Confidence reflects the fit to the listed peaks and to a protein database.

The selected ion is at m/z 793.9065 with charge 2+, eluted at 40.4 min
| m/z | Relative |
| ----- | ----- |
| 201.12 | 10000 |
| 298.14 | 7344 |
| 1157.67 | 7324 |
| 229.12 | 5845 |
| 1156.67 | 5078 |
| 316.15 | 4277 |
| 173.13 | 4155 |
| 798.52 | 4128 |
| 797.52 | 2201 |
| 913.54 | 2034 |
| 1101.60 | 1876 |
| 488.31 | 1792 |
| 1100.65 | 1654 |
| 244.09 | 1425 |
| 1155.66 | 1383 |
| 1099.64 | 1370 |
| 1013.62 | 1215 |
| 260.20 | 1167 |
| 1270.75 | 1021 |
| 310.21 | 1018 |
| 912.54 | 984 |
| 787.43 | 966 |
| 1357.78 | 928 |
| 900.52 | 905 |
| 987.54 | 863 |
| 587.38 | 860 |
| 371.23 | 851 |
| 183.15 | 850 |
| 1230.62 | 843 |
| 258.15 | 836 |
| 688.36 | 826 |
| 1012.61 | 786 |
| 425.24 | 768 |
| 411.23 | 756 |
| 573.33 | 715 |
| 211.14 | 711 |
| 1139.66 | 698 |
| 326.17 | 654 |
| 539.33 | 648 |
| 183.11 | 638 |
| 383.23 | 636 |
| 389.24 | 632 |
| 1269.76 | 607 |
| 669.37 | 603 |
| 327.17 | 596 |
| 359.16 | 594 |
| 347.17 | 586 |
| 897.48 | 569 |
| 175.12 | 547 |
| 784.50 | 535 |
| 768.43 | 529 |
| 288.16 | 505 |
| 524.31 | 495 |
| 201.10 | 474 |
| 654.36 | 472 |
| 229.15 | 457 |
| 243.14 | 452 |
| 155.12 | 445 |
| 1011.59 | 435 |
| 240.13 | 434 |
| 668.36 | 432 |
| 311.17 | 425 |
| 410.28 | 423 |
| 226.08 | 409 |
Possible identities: {"ENLENSLVDLLGDR": "good, 90%"}
Modifications: none
Elemental formula: C66H111N19O26
Monoisotopic mass: 1585.7948 Da
Order not shown by the fragments: E1-N2, G12-D13
Ions assigned:
ion	m/z
y10	1101.60
b2	244.09
y7	787.43
y8	900.52
y9	987.54
y11	1230.62
y6	688.36
y5	573.33
y3	347.17
y1	175.12
b2-H2O	226.08

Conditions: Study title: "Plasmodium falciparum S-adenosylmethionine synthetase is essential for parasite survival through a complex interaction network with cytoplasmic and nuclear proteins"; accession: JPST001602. Digestion of the proteins employed trypsin. Precursor fragmentation: HCD.